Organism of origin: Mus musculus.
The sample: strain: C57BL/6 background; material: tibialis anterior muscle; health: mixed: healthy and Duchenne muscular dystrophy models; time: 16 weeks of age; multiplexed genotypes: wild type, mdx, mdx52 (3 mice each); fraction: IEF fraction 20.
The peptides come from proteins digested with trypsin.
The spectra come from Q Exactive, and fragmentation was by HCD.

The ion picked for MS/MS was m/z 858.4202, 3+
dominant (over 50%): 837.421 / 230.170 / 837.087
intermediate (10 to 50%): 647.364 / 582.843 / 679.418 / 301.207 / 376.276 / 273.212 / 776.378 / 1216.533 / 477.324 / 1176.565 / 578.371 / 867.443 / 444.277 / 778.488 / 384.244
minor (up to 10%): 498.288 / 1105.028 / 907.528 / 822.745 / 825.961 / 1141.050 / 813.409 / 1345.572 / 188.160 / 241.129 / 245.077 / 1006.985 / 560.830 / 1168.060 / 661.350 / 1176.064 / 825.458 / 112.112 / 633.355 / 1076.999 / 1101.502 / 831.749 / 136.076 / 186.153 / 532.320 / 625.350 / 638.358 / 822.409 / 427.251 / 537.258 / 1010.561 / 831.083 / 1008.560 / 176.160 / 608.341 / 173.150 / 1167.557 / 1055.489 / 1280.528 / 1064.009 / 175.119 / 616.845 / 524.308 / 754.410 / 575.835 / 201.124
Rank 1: [TMT6plex]-AM[Oxidation]NYDD[Dehydrated]EVDETREVTTTK[TMT6plex]
Certainty: 0.60
Other possibilities: [TMT6plex]-AM[Oxidation]NYDDEVD[Dehydrated]ETREVTTTK[TMT6plex] (confidence 0.10); [TMT6plex]-AM[Oxidation]NYDDE[Dehydrated]VDETREVTTTK[TMT6plex] (confidence 0.10); [TMT6plex]-AM[Oxidation]NYD[Dehydrated]DEVDETREVTTTK[TMT6plex] (confidence 0.05)
The peaks do not settle the modification site.
Neutral mass: 2572.239 Da
Interpreted peaks for the leading candidate: 376.28: y1, 477.32: y2, 578.37: y3, 679.42: y4, 778.49: y5, 907.53: y6, 532.32: y7++, 582.84: y8++, 647.36: y9++, 754.41: y11++, 867.44: y13++, 301.21: b1, 1280.53: b9, 638.36: y9-H2O++, 384.24: b2-CH4SO, 498.29: b3-CH4SO, 661.35: b4-CH4SO, 776.38: b5-CH4SO, 1101.50: b8-CH4SO, 1216.53: b9-CH4SO, 1345.57: b10-CH4SO, 273.21: a1, 837.09: precursor-CH4SO+++, 136.08: imm. Y, 230.17: cleaved tag, 837.42: precursor-CH4SO+++ isotope